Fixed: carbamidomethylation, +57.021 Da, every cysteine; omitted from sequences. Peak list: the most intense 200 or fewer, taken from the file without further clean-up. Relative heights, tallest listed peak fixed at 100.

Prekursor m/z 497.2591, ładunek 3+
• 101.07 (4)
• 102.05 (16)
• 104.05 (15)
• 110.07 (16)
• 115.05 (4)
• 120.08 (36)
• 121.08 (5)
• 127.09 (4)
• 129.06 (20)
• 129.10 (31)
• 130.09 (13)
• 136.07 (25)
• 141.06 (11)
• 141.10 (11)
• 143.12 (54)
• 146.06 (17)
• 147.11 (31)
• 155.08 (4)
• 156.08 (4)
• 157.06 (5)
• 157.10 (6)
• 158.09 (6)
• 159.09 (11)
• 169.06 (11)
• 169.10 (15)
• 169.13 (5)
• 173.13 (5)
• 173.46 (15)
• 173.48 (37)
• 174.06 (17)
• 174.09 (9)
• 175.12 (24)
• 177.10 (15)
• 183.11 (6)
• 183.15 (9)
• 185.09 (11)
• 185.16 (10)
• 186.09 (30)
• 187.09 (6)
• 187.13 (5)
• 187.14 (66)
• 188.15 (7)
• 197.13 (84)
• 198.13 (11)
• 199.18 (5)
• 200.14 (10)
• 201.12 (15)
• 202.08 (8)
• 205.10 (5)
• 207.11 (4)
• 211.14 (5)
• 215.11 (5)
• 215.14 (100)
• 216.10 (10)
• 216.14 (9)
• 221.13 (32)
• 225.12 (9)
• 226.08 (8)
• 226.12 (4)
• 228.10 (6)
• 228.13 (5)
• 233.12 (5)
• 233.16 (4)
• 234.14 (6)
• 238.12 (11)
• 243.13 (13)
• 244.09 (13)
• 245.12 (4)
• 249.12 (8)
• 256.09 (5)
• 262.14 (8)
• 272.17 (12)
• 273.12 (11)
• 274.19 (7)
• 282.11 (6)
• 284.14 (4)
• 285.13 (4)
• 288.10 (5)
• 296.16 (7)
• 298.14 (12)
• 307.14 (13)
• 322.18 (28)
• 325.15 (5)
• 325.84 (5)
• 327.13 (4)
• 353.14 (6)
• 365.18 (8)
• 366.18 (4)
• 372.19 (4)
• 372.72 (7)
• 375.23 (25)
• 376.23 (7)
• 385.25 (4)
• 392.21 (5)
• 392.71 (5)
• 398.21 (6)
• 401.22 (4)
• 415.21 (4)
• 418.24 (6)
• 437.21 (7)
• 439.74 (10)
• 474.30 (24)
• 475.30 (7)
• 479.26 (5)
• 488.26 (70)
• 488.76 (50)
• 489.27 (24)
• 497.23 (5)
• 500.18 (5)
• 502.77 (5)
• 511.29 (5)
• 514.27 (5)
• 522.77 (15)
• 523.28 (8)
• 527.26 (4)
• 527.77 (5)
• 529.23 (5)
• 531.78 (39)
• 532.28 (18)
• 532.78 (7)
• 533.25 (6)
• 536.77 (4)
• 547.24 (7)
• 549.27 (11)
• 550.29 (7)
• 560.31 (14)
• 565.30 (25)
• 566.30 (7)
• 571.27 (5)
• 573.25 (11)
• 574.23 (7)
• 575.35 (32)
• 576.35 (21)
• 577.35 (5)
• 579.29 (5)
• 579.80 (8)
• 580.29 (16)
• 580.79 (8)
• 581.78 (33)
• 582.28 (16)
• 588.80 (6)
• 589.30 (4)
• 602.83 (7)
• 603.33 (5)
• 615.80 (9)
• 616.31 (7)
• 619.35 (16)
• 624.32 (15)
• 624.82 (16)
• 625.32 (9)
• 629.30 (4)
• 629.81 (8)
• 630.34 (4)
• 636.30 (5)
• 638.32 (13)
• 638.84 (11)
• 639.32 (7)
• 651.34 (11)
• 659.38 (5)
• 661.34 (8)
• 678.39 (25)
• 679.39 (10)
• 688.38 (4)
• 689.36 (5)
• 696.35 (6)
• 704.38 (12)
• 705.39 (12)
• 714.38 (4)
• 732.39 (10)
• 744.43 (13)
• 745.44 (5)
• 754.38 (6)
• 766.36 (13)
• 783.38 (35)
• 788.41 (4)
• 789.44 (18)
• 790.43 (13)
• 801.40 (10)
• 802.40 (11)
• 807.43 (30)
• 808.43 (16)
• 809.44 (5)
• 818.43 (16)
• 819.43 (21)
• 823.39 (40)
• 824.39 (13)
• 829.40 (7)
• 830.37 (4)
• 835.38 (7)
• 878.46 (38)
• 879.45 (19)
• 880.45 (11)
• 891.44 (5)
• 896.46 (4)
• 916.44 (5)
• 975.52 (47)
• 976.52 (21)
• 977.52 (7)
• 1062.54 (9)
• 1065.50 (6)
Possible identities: {"EIANSPAELFRN[+0.9840]K": "99%"}
Modified residues: deamidation on N12
Molecular formula: C65H104N18O22
Monoisotopic mass: 1488.7573 Da
Precursor mass error: -1.2 ppm
Share of listed intensity explained: 34%
Backbone bonds with an ion: 11 of 12
Species: Labeo rohita
Order not fixed by the main ion series: E1-I2
Peak annotations:
215.14 → a2
488.26 → y8++
488.76 → y8++ 13C
975.52 → y8
531.78 → y9++
878.46 → y7
120.08 → immonium F
147.11 → y1
129.10 → y1-H2O
807.43 → y6
565.30 → y4
678.39 → y5
489.27 → y8++ 13C2
976.52 → y8 13C
532.28 → int(LFRN[+0.9840])
624.82 → y11++ 13C
102.05 → a1
580.29 → y10-NH3++
808.43 → y6 13C
522.77 → y9-H2O++
624.32 → y11++
130.09 → y1-NH3
243.13 → b2
298.14 → int(PAE)
273.12 → int(ANS)
439.74 → y7++
679.39 → y5 13C
615.80 → y11-NH3++
1062.54 → y9
216.14 → a2 13C
625.32 → y11++ 13C2
225.12 → b2-H2O
579.80 → y10-H2O++
580.79 → y10-NH3++ 13C
262.14 → y2
616.31 → y11-NH3++ 13C
566.30 → y4 13C
296.16 → b3-H2O
418.24 → y3
588.80 → y10++
479.26 → y8-H2O++
121.08 → immonium F 13C
809.44 → y6 13C2
589.30 → y10++ 13C
401.22 → y3-NH3

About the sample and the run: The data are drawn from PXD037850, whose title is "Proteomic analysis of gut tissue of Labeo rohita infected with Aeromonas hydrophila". Organism of origin: Labeo rohita. Recorded for this sample: material: intestine tissue; treatment: vehicle (PBS injection); time: 48 hours post infection. The protease used was trypsin. Spectra were recorded on Orbitrap Fusion using HCD fragmentation.